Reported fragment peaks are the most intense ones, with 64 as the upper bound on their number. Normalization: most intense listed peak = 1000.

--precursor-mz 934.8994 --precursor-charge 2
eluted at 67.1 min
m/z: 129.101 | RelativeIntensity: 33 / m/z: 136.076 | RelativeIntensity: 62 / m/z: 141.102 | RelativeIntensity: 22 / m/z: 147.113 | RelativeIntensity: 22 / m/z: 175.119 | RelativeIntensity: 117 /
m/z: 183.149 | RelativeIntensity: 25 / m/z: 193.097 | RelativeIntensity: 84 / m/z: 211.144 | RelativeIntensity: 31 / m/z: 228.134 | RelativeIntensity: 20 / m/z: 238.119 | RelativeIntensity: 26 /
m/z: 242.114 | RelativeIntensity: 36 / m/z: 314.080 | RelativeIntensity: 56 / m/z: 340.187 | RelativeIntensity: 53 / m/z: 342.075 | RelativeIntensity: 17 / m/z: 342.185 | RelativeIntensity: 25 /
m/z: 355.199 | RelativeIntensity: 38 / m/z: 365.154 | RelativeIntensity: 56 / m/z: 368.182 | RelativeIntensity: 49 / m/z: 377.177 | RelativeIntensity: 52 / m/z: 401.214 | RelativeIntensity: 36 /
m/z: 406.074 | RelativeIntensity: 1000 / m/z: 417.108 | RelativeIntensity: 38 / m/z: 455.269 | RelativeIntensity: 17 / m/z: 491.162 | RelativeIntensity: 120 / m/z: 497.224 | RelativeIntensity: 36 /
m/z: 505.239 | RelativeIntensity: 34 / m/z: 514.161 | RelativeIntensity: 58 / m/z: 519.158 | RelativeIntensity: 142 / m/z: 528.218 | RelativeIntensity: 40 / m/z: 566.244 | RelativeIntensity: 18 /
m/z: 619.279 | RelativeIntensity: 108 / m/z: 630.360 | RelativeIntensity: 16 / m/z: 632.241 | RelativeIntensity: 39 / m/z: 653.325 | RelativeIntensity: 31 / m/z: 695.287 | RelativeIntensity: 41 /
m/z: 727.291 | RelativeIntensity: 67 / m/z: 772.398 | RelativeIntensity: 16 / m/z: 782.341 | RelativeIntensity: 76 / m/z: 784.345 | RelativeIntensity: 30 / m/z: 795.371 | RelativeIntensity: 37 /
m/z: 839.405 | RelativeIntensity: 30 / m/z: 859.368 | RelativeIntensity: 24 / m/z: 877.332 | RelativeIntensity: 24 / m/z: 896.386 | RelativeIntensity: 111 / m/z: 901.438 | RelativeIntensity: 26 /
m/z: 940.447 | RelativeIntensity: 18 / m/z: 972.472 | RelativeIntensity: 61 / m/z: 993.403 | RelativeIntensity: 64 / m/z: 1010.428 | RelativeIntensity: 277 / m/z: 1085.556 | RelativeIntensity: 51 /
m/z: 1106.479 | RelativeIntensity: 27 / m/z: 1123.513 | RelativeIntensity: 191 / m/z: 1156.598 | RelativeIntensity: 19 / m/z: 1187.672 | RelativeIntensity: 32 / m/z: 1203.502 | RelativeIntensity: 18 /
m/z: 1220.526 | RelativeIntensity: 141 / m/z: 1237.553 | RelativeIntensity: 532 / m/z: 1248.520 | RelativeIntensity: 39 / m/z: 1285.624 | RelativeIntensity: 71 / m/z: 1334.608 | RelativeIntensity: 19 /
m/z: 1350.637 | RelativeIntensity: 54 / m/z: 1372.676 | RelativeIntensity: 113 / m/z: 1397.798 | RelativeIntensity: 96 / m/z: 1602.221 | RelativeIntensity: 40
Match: C[Pyro-carbamidomethyl]DM[Oxidation]LLNLNNYNQSDR (confidence 0.75)
Observed mass: 1867.784 Da
Interpreted peaks:
m/z: 129.101 | RelativeIntensity: 33 | label: none / m/z: 136.076 | RelativeIntensity: 62 | label: imm(Y) / m/z: 141.102 | RelativeIntensity: 22 | label: none / m/z: 147.113 | RelativeIntensity: 22 | label: none / m/z: 175.119 | RelativeIntensity: 117 | label: y1 /
m/z: 183.149 | RelativeIntensity: 25 | label: none / m/z: 193.097 | RelativeIntensity: 84 | label: none / m/z: 211.144 | RelativeIntensity: 31 | label: none / m/z: 228.134 | RelativeIntensity: 20 | label: internal-LN / m/z: 238.119 | RelativeIntensity: 26 | label: none /
m/z: 242.114 | RelativeIntensity: 36 | label: none / m/z: 314.080 | RelativeIntensity: 56 | label: none / m/z: 340.187 | RelativeIntensity: 53 | label: none / m/z: 342.075 | RelativeIntensity: 17 | label: b3-64 / m/z: 342.185 | RelativeIntensity: 25 | label: none /
m/z: 355.199 | RelativeIntensity: 38 | label: none / m/z: 365.154 | RelativeIntensity: 56 | label: none / m/z: 368.182 | RelativeIntensity: 49 | label: none / m/z: 377.177 | RelativeIntensity: 52 | label: y3 / m/z: 401.214 | RelativeIntensity: 36 | label: none /
m/z: 406.074 | RelativeIntensity: 1000 | label: b3 / m/z: 417.108 | RelativeIntensity: 38 | label: none / m/z: 455.269 | RelativeIntensity: 17 | label: none / m/z: 491.162 | RelativeIntensity: 120 | label: a4 / m/z: 497.224 | RelativeIntensity: 36 | label: none /
m/z: 505.239 | RelativeIntensity: 34 | label: y4 / m/z: 514.161 | RelativeIntensity: 58 | label: none / m/z: 519.158 | RelativeIntensity: 142 | label: b4 / m/z: 528.218 | RelativeIntensity: 40 | label: none / m/z: 566.244 | RelativeIntensity: 18 | label: none /
m/z: 619.279 | RelativeIntensity: 108 | label: y5 / m/z: 630.360 | RelativeIntensity: 16 | label: none / m/z: 632.241 | RelativeIntensity: 39 | label: b5 / m/z: 653.325 | RelativeIntensity: 31 | label: none / m/z: 695.287 | RelativeIntensity: 41 | label: none /
m/z: 727.291 | RelativeIntensity: 67 | label: none / m/z: 772.398 | RelativeIntensity: 16 | label: none / m/z: 782.341 | RelativeIntensity: 76 | label: y6 / m/z: 784.345 | RelativeIntensity: 30 | label: none / m/z: 795.371 | RelativeIntensity: 37 | label: b7-64 /
m/z: 839.405 | RelativeIntensity: 30 | label: none / m/z: 859.368 | RelativeIntensity: 24 | label: b7 / m/z: 877.332 | RelativeIntensity: 24 | label: none / m/z: 896.386 | RelativeIntensity: 111 | label: y7 / m/z: 901.438 | RelativeIntensity: 26 | label: none /
m/z: 940.447 | RelativeIntensity: 18 | label: none / m/z: 972.472 | RelativeIntensity: 61 | label: none / m/z: 993.403 | RelativeIntensity: 64 | label: y8-17 / m/z: 1010.428 | RelativeIntensity: 277 | label: y8 / m/z: 1085.556 | RelativeIntensity: 51 | label: none /
m/z: 1106.479 | RelativeIntensity: 27 | label: y9-17 / m/z: 1123.513 | RelativeIntensity: 191 | label: y9 / m/z: 1156.598 | RelativeIntensity: 19 | label: none / m/z: 1187.672 | RelativeIntensity: 32 | label: none / m/z: 1203.502 | RelativeIntensity: 18 | label: none /
m/z: 1220.526 | RelativeIntensity: 141 | label: y10-17 / m/z: 1237.553 | RelativeIntensity: 532 | label: y10 / m/z: 1248.520 | RelativeIntensity: 39 | label: none / m/z: 1285.624 | RelativeIntensity: 71 | label: none / m/z: 1334.608 | RelativeIntensity: 19 | label: none /
m/z: 1350.637 | RelativeIntensity: 54 | label: y11 / m/z: 1372.676 | RelativeIntensity: 113 | label: none / m/z: 1397.798 | RelativeIntensity: 96 | label: none / m/z: 1602.221 | RelativeIntensity: 40 | label: none

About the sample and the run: The material is from Schistosoma mansoni. Sample conditions: material: esophageal fragment; time: adult, 45 days after mouse infection. Digested with trypsin.